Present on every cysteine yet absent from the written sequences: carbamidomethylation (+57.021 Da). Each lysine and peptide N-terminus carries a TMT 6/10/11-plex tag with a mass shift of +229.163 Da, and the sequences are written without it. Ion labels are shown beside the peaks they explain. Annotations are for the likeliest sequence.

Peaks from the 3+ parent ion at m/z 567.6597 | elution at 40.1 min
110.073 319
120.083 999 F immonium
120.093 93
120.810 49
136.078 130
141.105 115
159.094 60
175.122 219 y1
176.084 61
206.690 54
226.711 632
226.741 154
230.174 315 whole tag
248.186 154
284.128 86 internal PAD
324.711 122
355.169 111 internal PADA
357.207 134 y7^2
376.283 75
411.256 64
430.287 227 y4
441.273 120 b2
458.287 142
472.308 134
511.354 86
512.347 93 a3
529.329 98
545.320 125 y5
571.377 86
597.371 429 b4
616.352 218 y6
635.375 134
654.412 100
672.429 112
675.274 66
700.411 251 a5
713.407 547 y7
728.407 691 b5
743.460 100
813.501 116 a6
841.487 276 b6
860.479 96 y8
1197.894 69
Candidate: PNVGMLFPADAIAR (0.50); alternatively PNVGMIFPADAIAR (0.50)
Leucine and isoleucine cannot be told apart here.
Neutral mass: 1699.957 Da

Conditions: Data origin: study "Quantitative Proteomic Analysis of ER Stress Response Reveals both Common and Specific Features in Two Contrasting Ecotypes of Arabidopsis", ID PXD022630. Material from Arabidopsis thaliana was analysed. Conditions of this sample: material: whole seedlings. Digestion of the proteins employed trypsin. Peptides were fragmented with HCD and the spectra were recorded on Q Exactive.